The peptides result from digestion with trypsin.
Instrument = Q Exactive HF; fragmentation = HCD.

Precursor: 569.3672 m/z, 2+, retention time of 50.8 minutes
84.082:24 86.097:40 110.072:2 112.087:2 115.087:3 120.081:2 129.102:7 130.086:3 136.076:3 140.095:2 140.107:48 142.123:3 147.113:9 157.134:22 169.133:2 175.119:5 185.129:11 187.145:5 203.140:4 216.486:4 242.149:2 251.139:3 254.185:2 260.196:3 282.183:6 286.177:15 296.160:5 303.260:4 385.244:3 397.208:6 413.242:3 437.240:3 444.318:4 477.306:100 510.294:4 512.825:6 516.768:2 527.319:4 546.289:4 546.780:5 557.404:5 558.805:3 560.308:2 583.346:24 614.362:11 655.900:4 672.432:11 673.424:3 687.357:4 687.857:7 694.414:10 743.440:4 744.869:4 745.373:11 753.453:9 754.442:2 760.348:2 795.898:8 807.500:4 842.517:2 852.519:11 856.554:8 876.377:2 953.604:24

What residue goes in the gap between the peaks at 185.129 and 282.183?
Gap 97.054: proline (P), residue mass 97.053.

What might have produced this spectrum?
LAPK[+56.0262]DIK[+56.0262]IK
P(correct): 90%
Lower-ranked matches: none

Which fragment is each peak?
84.082 immonium K-NH3, 86.097 immonium L/I, 129.102 y1-H2O, 130.086 y1-NH3, 147.113 y1, 157.134 a2, 185.129 b2, 254.185 a3, 260.196 y2, 282.183 b3, 397.208 internal PK[+56.0262]D, 413.242 internal K[+56.0262]DI, 444.318 y3, 477.306 y7^2, 510.294 internal PK[+56.0262]DI, 512.825 y8^2, 557.404 y4, 672.432 y5, 694.414 b6, 807.500 internal PK[+56.0262]DIK[+56.0262]I, 856.554 y6, 953.604 y7

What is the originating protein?
Beta-centractin (ACTR1B, P42025), residues 321 to 329.